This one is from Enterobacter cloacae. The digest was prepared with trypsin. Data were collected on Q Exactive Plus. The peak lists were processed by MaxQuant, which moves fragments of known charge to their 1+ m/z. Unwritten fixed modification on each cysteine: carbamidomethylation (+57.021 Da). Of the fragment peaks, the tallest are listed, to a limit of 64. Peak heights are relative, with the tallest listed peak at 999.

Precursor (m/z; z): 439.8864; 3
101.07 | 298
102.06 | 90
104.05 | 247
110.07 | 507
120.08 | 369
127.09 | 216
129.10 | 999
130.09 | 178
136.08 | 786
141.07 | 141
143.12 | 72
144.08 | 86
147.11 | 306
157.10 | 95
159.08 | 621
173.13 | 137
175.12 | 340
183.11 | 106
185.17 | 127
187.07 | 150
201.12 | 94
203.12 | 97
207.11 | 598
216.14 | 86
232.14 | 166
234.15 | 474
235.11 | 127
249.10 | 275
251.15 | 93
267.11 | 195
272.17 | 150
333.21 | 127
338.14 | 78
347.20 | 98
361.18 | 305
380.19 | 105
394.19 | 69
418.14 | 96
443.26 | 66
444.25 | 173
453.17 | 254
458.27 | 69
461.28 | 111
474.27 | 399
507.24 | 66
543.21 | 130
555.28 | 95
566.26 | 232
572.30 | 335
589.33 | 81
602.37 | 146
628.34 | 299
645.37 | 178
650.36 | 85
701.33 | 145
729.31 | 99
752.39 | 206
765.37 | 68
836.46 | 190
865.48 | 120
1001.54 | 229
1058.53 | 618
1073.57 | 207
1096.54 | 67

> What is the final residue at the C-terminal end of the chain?
Lysine [K].

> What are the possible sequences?
DAEHIYQQVSK
Probability correct: 0.99

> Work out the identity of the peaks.
y1: 147.11
y2: 234.15
y3: 333.21
y4: 461.28
y5: 589.33
y6: 752.39
y7: 865.48
b2: 187.07
b4: 453.17
b5: 566.26
b6: 729.31
y1-H2O: 129.10
y1-NH3: 130.09
y2-H2O: 216.14
y4-H2O: 443.26
y4-NH3: 444.25
y5-NH3: 572.30
a2: 159.08
a6: 701.33
internal AEH: 338.14
internal EHI: 380.19
immonium Q: 101.07
immonium E: 102.06
immonium H: 110.07
immonium Y: 136.08